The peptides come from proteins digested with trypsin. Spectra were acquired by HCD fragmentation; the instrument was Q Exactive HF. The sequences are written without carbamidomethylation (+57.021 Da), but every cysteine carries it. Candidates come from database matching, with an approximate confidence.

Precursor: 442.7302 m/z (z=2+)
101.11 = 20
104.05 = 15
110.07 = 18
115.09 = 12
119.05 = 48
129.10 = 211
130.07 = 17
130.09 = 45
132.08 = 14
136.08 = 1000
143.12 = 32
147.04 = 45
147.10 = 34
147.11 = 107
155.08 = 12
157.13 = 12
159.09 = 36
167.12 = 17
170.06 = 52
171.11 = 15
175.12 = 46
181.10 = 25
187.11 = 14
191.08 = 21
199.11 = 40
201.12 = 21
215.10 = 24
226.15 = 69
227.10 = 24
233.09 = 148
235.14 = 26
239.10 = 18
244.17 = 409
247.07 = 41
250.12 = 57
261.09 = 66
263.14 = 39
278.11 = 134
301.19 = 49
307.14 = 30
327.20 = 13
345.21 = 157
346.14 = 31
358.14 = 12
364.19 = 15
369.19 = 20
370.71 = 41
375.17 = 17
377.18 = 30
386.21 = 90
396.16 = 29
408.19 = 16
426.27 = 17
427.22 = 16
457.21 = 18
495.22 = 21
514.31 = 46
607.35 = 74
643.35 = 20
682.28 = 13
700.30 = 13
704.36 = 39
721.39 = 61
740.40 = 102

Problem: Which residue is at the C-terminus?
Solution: Lysine [K].

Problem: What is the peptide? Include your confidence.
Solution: YNYVTPK, 0.99

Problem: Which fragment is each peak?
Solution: 101.11: imm(K) | 129.10: y1-H2O | 130.09: y1-NH3 | 136.08: imm(Y) | 147.11: y1 | 171.11: int TP-CO | 181.10: int TP-H2O | 199.11: int TP | 201.12: int VT | 226.15: y2-H2O | 235.14: int YV-CO | 244.17: y2 | 250.12: a2 | 261.09: b2-NH3 | 263.14: int YV | 278.11: b2 | 327.20: y3-H2O | 345.21: y3 | 364.19: int YVT | 377.18: int NYV | 426.27: y4-H2O | 607.35: y5 | 704.36: y6-NH3 | 721.39: y6
Looks chimeric with: KMDVLPEKPNR, charge 3, m/z 442.91; its peaks: 175.12: y1 | 375.17: b3 | 386.21: y3 | 514.31: y4 | 643.35: y5 | 740.40: y6